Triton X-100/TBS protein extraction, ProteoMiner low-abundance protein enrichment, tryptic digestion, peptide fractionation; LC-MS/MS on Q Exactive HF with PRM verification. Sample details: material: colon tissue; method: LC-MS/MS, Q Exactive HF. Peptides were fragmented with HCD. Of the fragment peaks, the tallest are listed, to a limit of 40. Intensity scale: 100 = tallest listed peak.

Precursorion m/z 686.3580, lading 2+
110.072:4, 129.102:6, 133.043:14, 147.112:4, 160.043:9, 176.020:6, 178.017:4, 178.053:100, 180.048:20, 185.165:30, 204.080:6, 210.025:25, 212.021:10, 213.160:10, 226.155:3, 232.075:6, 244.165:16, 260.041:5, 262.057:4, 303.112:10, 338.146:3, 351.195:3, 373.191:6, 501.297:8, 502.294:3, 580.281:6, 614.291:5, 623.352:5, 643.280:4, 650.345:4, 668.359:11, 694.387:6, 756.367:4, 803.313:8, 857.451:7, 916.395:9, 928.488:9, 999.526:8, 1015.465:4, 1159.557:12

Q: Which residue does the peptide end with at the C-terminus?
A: K, lysine.

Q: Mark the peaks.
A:
m/z 147.112: y1 +K
m/z 244.165: y2 +P
m/z 623.352: y5 +HEL
m/z 694.387: y6 +A
m/z 857.451: y7 +Y
m/z 928.488: y8 +A
m/z 999.526: y9 +A
m/z 1159.557: y10 +C(+57.02)
m/z 580.281: y10(2+)
m/z 213.160: b2 +IV
m/z 373.191: b3 +C(+57.02)
m/z 1015.465: b9
m/z 129.102: y1-H2O
m/z 226.155: y2-H2O
m/z 185.165: a2
m/z 303.112: int(C(+57.02)AA)
m/z 338.146: int(AHE)
m/z 110.072: imm(H)
m/z 133.043: imm(C(cam))

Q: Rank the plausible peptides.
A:
1. IVC(+57.02)AAYAHELPK (99%)

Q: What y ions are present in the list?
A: y1, y2, y5, y6, y7, y8, y9 and y10.

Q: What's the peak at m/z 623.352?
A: m/z 623.352 is y5: the last 5 residues (HELPK), charge 1+.

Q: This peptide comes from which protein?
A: Large ribosomal subunit protein uL18 (RPL5, P46777), residues 74 to 85.

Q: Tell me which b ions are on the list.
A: b2, b3 and b9.